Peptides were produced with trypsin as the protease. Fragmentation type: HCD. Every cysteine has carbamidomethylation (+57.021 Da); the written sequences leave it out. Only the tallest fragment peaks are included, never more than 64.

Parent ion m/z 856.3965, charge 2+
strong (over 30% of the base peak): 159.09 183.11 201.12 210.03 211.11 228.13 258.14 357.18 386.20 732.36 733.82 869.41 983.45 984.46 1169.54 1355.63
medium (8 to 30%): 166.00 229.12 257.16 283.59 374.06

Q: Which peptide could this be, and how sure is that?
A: EVQWWNHAQEEQK
Assignment confidence: secure
Could also be: none

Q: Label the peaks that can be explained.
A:
732.36,y6
869.41,y7
983.45,y8
1169.54,y9
1355.63,y10
229.12,b2
357.18,b3
258.14,y2-NH3
386.20,y3-H2O
733.82,y11-NH3 2+
211.11,b2-H2O
201.12,a2
228.13,int VQ
159.09,immonium W
984.46,y8 isotope

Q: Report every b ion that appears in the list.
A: b2 and b3.

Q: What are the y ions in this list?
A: y6, y7, y8, y9 and y10.

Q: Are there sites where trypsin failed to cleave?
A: None were missed.

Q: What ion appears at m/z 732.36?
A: Peak at m/z 732.36, assigned y6: the last 6 residues (AQEEQK), charge 1+.